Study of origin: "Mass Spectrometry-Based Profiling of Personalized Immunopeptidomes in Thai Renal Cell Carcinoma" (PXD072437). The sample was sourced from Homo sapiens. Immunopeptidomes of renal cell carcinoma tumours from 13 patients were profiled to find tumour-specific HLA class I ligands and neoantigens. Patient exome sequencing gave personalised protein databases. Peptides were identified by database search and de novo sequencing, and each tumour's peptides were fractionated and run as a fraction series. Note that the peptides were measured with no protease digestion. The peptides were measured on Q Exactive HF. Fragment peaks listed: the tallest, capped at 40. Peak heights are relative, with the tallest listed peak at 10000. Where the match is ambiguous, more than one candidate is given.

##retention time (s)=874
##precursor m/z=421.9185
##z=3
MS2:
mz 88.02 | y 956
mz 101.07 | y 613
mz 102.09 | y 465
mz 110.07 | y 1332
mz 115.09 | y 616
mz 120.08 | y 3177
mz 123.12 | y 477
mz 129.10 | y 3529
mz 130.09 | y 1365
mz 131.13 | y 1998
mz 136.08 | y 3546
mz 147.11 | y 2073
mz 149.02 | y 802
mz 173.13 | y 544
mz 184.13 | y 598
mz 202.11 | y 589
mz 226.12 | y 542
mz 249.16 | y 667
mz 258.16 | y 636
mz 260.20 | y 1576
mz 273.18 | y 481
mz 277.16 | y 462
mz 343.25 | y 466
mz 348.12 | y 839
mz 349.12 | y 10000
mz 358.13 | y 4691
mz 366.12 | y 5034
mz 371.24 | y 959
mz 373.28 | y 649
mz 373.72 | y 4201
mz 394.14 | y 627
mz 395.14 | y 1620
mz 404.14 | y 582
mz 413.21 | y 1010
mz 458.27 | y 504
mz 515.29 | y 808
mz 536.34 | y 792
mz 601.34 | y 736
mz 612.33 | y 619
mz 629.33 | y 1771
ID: RTISGNVYILK (firm, 99%)
Mods: none; Error: -0.8 ppm; Matched intensity: 31%; Backbone bonds with an ion: 9 of 10; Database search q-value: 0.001; Species: Homo sapiens; Observed mass: 1262.734 Da
Labelled peaks: 129.10 [y1-H2O], 130.09 [y1-NH3], 136.08 [imm Y], 147.11 [y1], 258.16 [b2], 260.20 [y2], 343.25 [a3], 371.24 [b3], 373.28 [y3], 458.27 [b4], 515.29 [b5], 536.34 [y4], 601.34 [a6], 629.33 [b6]